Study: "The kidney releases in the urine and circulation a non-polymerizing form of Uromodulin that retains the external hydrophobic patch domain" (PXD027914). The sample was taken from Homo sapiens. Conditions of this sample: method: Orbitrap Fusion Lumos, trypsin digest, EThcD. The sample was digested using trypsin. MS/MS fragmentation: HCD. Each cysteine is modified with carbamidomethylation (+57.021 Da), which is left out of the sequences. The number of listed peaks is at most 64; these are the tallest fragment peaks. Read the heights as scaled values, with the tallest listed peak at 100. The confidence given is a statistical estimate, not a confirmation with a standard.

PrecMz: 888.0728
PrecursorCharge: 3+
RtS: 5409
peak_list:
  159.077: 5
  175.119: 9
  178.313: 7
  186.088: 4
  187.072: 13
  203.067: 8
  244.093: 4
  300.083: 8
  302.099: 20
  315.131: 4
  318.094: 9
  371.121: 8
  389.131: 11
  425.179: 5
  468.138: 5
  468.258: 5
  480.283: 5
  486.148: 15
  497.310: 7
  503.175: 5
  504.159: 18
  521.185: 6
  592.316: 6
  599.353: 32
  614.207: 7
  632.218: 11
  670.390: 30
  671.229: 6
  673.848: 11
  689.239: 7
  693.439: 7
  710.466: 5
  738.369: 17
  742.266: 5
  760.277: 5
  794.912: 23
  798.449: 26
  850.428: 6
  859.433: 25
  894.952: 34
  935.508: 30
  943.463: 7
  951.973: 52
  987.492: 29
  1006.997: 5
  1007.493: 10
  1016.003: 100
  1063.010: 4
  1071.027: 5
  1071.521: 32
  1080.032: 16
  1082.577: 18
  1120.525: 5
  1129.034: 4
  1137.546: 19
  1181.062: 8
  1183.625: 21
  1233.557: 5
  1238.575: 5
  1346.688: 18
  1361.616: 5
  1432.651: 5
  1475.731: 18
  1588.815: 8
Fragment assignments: 175.119 (y1 +R) | 599.353 (y5) | 670.390 (y6 +A) | 798.449 (y7 +Q) | 935.508 (y8 +H) | 468.258 (y8 2+) | 1082.577 (y9 +F) | 1183.625 (y10 +T) | 592.316 (y10 2+) | 1346.688 (y11 +Y) | 673.848 (y11 2+) | 1475.731 (y12 +E) | 738.369 (y12 2+) | 1588.815 (y13 +I) | 794.912 (y13 2+) | 859.433 (y14 2+ +E) | 894.952 (y15 2+ +A) | 951.973 (y16 2+ +N) | 987.492 (y17 2+ +A) | 1016.003 (y18 2+ +G) | 1080.032 (y19 2+ +Q) | 1137.546 (y20 2+ +D) | 1181.062 (y21 2+ +S) | 1238.575 (y22 2+ +D) | 187.072 (b2 +AN[+0.9840]) | 302.099 (b3 +D) | 389.131 (b4 +S) | 504.159 (b5 +D) | 632.218 (b6 +Q) | 689.239 (b7 +G) | 760.277 (b8 +A) | 850.428 (y14-H2O 2+) | 943.463 (y16-NH3 2+) | 1006.997 (y18-H2O 2+) | 1007.493 (y18-NH3 2+) | 1071.027 (y19-H2O 2+) | 1071.521 (y19-NH3 2+) | 1129.034 (y20-NH3 2+) | 371.121 (b4-H2O) | 486.148 (b5-H2O) | 614.207 (b6-H2O) | 671.229 (b7-H2O) | 742.266 (b8-H2O) | 159.077 (a2) | 186.088 (internal QG) | 203.067 (internal DS) | 244.093 (internal DQ) | 300.083 (internal N[+0.9840]DS-H2O) | 315.131 (internal NAE) | 318.094 (internal N[+0.9840]DS)
Rank 1: AN[+0.9840]DSDQGANAEIEYTFHQAPEVVR (0.95)
Calculated monoisotopic mass: 2661.1943 Da
Intensity explained: 91%
Cleavages seen: 19 of 23
Protein: Protocadherin-1 (PCDH1, Q08174)
Position in protein: 304-327
Neutral mass: 2661.197 Da
Order not shown by the fragments: A1-N2, P20-V23